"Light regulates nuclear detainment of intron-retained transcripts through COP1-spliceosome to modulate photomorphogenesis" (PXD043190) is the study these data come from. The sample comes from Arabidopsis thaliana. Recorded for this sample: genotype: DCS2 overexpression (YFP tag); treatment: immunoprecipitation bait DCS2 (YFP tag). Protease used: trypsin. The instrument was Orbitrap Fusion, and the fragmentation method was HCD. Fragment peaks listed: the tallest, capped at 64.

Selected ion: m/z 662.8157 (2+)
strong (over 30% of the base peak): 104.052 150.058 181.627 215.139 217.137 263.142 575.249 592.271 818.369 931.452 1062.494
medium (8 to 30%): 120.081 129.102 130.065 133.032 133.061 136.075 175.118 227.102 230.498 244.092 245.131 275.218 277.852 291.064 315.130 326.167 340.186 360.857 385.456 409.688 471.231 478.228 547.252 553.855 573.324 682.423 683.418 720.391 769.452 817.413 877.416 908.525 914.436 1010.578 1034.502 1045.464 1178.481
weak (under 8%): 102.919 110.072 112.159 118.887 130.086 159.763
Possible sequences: {"DKYANPEIMIM": 0.99}
Mods: none
Molecular formula: C58H93N13O18S2
Precursor error: -2.6 ppm
Intensity explained: 53%
Precursor neutral mass: 1323.617 Da
Cleavage: one end was not made by the enzyme
Labelled peaks:
mz,ion
104.052,immonium M
136.075,immonium Y
150.058,y1
227.102,b2-NH3
245.131,y2-H2O
263.142,y2
340.186,PEI internal
409.688,b7^2
471.231,PEIM internal
478.228,b4
575.249,b5-NH3
592.271,b5
818.369,b7
931.452,b8
1034.502,a9
1045.464,b9-NH3
1062.494,b9